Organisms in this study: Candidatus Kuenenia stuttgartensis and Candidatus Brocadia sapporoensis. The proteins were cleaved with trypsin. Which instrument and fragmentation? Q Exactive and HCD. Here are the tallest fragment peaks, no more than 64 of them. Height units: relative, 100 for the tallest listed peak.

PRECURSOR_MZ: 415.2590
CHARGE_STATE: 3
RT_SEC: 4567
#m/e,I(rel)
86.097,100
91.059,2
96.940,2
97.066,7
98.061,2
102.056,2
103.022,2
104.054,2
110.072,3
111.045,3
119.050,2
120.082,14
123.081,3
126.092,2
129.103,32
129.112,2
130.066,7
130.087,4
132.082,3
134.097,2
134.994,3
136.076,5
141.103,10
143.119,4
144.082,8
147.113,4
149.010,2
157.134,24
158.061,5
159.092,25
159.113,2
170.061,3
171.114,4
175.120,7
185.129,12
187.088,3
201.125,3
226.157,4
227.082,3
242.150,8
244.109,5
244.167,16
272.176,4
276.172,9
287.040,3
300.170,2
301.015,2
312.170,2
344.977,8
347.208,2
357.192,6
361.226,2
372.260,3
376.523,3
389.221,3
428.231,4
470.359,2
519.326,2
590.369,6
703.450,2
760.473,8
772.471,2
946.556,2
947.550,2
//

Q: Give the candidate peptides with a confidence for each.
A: IAIWGLAFKPK
Match confidence: 99%

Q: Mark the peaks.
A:
mz,ion
86.10,imm L/I
120.08,imm F
129.10,y_1-H2O
130.09,y_1-NH3
143.12,int. GL-CO
147.11,y_1
157.13,a_2
159.09,imm W
171.11,int. GL
185.13,b_2
226.16,y_2-H2O
242.15,int. GLA
244.11,int. WG
244.17,y_2
272.18,int. IW-CO
276.17,int. FK
300.17,int. IW
347.21,int. AFK
357.19,int. IWG
372.26,y_3
389.22,int. GLAF
428.23,int. AIWG
519.33,y_4
590.37,y_5
703.45,y_6
760.47,y_7
946.56,y_8